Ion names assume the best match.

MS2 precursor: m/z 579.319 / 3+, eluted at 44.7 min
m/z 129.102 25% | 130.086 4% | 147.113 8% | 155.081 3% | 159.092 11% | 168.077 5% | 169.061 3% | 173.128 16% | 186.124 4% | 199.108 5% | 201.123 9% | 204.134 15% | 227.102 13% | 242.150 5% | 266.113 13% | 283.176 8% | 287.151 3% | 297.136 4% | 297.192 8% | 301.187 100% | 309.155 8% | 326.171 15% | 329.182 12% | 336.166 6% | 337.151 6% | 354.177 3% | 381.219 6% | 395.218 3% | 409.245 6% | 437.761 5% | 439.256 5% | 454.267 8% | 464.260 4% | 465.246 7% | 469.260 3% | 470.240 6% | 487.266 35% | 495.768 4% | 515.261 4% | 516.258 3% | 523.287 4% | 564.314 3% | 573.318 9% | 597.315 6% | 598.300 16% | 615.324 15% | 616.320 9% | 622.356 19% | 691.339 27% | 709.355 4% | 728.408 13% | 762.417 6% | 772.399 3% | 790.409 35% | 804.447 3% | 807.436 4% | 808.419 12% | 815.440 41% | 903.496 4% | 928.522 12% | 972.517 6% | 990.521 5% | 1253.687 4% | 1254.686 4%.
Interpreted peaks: 129.102 -> y1-H2O | 130.086 -> y1-NH3 | 147.113 -> y1 | 155.081 -> internal GP | 159.092 -> W immonium | 169.061 -> b2-H2O | 173.128 -> internal LS-CO | 186.124 -> y2-H2O | 199.108 -> internal PE-CO | 201.123 -> internal LS | 204.134 -> y2 | 227.102 -> internal PE | 242.150 -> internal IQ | 266.113 -> b3-H2O | 283.176 -> y3-H2O | 297.192 -> internal PAK | 301.187 -> y3 | 326.171 -> internal PEV | 329.182 -> internal SIQ | 337.151 -> b4-H2O | 439.256 -> internal PEVL | 454.267 -> internal KPEV | 465.246 -> b5-H2O | 470.240 -> y4-NH3 | 487.266 -> y4 | 495.768 -> b10-H2O^2 | 515.261 -> internal SIQW | 523.287 -> internal PAKPE | 573.318 -> p-H2O^3 | 598.300 -> y5-NH3 | 615.324 -> y5 | 622.356 -> internal PAKPEV | 691.339 -> b7-H2O | 709.355 -> b7 | 728.408 -> y6 | 790.409 -> b8-H2O | 808.419 -> b8 | 815.440 -> y7 | 903.496 -> b9-H2O | 928.522 -> y8 | 990.521 -> b10-H2O | 1253.687 -> y11 | 1254.686 -> y11 iso1
Interpretation: Q[Deamidated]GPAKPEVLSIQWPGK (confidence 80%) / QGPAKPEVLSIQWPGK picked at isotope +1 (confidence 20%)
The extra dalton could be deamidation or an isotope peak.
Protein: N-terminal EF-hand calcium-binding protein 1 (NECAB1, Q8N987) | Residues: 166-181 | Protein's organism: Homo sapiens | Precursor neutral mass: 1734.935 Da

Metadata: Species: Homo sapiens. Digestion of the proteins employed trypsin. Note that fragmentation was by HCD.